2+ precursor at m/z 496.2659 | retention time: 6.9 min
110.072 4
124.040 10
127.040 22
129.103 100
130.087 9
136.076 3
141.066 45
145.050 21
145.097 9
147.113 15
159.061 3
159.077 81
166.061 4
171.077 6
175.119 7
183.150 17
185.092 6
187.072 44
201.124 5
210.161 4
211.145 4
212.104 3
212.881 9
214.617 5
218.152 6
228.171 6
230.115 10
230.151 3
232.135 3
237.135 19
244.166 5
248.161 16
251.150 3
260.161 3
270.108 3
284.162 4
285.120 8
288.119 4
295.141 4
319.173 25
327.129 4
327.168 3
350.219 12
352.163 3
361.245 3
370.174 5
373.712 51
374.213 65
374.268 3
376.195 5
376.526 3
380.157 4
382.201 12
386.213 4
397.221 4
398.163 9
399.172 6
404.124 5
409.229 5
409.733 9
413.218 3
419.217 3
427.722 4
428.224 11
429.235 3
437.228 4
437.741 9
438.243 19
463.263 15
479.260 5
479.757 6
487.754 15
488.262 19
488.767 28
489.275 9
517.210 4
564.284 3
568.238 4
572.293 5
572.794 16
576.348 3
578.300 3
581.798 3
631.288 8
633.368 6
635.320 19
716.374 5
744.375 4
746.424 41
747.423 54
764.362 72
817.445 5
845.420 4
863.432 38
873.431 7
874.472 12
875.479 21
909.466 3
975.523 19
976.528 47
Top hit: KVEGGC(cam)ITK
Confidence: very strong, 99%
Could also be: none close
Modified residues: carbamidomethylation on C6 | Formula: C41H74N12O14S | Calculated monoisotopic mass: 990.5168 Da | Precursor mass error: +0.4 ppm | Intensity explained: 25% | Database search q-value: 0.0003 | Observed mass: 990.517 Da | Order taken from the database: G5-C6
Matched peaks:
| m/z | ion |
|---|---|
| 129.103 | y1-H2O |
| 764.362 | y7 |
| 863.432 | y8 |
| 635.320 | y6 |
| 248.161 | y2 |
| 487.754 | p-NH3++ |
| 147.113 | y1 |
| 130.087 | y1-NH3 |
| 631.288 | b6 |
| 228.171 | b2 |
| 716.374 | a7 |
| 211.145 | b2-NH3 |
| 210.161 | b2-H2O |
| 744.375 | b7 |
| 845.420 | b8 |
| 230.151 | y2-H2O |
| 578.300 | y5 |
| 361.245 | y3 |

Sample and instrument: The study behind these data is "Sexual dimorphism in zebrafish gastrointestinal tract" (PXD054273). Sample source (organism): Danio rerio. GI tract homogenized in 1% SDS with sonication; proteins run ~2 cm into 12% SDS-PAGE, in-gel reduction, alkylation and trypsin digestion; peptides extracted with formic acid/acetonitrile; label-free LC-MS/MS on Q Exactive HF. Sample conditions: material: gastrointestinal tract. For digestion, trypsin was used. Fragment spectra were generated by HCD and measured on Q Exactive HF.